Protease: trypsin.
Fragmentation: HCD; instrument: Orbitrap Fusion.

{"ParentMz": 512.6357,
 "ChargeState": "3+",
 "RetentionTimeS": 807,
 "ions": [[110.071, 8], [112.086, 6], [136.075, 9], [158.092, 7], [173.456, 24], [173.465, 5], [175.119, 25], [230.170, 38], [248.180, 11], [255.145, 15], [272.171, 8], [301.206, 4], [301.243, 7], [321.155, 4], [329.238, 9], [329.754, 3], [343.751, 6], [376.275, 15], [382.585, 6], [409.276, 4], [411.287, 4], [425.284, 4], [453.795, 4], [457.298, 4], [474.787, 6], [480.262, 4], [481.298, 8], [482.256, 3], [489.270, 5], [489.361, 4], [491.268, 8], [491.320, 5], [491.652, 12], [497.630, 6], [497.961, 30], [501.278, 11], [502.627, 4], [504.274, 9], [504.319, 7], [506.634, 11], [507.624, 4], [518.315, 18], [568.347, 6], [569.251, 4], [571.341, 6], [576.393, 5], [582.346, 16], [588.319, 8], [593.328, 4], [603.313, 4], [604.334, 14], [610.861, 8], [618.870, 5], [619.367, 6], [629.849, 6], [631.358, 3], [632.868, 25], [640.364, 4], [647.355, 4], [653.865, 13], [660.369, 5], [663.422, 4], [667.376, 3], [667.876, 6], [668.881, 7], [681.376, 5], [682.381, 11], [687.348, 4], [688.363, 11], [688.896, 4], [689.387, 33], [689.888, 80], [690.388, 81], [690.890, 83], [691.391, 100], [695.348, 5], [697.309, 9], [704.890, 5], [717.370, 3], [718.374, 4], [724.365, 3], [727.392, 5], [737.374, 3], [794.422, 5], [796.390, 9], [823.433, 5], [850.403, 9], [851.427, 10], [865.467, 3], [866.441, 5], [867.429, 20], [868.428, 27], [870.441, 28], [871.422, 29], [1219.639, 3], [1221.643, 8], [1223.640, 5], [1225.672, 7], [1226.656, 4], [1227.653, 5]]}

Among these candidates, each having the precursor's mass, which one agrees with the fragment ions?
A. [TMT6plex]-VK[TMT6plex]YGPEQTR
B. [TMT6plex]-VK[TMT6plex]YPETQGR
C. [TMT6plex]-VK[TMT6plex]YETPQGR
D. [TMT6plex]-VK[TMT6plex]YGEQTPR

[TMT6plex]-VK[TMT6plex]YGEQTPR, choice D.

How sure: 99%
What each peak is: 112.09 = immonium R-NH3, 136.08 = immonium Y, 158.09 = y1-NH3, 175.12 = y1, 230.17 = whole tag, 255.15 = y2-NH3, 272.17 = y2, 301.24 = a1, 329.24 = b1, 343.75 = b2(2+), 425.28 = b3(2+), 453.80 = b4(2+), 501.28 = y4, 506.63 = precursor-H2O(3+), 518.32 = b5(2+), 582.35 = b6(2+), 604.33 = y8(2+), 632.87 = b7(2+), 687.35 = y6, 850.40 = y7